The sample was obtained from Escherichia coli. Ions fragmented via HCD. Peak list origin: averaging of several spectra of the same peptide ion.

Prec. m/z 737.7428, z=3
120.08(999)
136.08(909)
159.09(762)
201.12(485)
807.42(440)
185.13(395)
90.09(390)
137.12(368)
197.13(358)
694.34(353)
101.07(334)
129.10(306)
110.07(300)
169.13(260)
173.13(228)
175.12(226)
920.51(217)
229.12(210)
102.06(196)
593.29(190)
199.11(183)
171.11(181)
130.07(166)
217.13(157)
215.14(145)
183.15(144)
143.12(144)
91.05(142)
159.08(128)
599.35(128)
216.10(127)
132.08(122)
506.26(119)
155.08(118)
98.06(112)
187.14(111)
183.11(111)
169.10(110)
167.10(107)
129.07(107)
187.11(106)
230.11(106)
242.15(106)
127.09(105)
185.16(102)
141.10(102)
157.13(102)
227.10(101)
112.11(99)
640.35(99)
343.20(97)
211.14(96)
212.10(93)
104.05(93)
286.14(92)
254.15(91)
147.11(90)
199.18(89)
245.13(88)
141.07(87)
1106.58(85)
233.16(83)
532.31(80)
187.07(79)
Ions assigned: 101.07 [Q immonium], 136.08 [Y immonium], 159.09 [W immonium], 185.13 [y1], 201.12 [a2], 229.12 [b2], 286.14 [int DGI], 343.20 [y3], 506.26 [y4], 593.29 [y5], 694.34 [y6], 807.42 [y7], 920.51 [y8], 1106.58 [y9]
Ranked matches:
* DIIK[+8.0142]DGILTQWLLTSYSAR[+10.0083] (prob. 99%)
Formula: C88[13C]12H161N19[15N]6O30
Theoretical neutral mass: 2210.2066 Da
Cleavages seen: 9 of 18
Organism: Escherichia coli
Order not shown by the fragments: D1-I2, I3-Q10, S17-A18